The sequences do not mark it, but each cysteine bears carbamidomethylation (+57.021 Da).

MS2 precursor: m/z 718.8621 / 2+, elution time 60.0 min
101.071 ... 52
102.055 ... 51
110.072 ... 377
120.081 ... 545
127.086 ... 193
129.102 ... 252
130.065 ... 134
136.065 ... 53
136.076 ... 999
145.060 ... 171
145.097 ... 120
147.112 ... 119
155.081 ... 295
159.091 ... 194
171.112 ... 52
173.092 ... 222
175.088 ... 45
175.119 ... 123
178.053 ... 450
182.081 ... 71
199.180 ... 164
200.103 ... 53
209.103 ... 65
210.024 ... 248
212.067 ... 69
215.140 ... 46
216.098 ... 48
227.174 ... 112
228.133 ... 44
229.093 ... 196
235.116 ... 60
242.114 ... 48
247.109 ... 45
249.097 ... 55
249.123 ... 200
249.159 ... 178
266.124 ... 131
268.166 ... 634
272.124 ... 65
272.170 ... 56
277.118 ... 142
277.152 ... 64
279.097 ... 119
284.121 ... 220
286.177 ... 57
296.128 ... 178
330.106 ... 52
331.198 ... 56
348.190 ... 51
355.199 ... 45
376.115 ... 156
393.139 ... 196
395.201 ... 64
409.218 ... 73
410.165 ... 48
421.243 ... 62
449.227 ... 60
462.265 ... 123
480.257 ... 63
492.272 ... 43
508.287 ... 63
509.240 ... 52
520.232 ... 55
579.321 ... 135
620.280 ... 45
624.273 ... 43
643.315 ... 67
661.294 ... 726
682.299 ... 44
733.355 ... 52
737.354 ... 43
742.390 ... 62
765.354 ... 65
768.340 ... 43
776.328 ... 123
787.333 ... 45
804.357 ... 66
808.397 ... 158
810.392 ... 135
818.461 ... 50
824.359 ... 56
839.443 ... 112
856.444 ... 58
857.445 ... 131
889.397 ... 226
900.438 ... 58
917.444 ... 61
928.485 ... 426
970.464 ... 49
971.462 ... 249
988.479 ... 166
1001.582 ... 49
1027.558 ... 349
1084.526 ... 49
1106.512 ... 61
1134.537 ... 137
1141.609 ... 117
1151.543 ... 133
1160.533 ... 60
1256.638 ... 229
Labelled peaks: imm. H (110.07), imm. Y (136.08), a2 (145.10), b2-18 (155.08), b2 (173.09), y1 (182.08), b3-18 (268.17), y2-17 (279.10), b3 (286.18), y2 (296.13), int(LYA) (348.19), y3-17 (393.14), int(SHAV) (395.20), int(ALSH) (409.22), y3 (410.17), y4 (509.24), y7-17 (787.33), y7 (804.36), b8-18 (839.44), b8 (857.45), y8 (917.44), b9 (928.49), y9-18 (970.46), y9-17 (971.46), y9 (988.48), b10 (1027.56), y10-17 (1134.54), b11 (1141.61), y10 (1151.54)
Matches:
1. ATLYALSHAVNNY	0.99
Modifications: none
Calculated mass: 1435.7096 Da
Precursor error: +0.0 ppm
Matched intensity: 41%
Cleavages seen: 10 of 12
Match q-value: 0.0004
Species: Homo sapiens
Precursor neutral mass: 1435.710 Da
Termini: one end was not made by the enzyme

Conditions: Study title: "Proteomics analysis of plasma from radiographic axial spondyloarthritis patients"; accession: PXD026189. The sample derives from Homo sapiens. Sample details: material: depleted plasma; treatment: adalimumab; clinical group: axial spondyloarthritis, responder. The enzyme used for digestion was trypsin. The mass spectrometer used for acquisition was Q Exactive HF.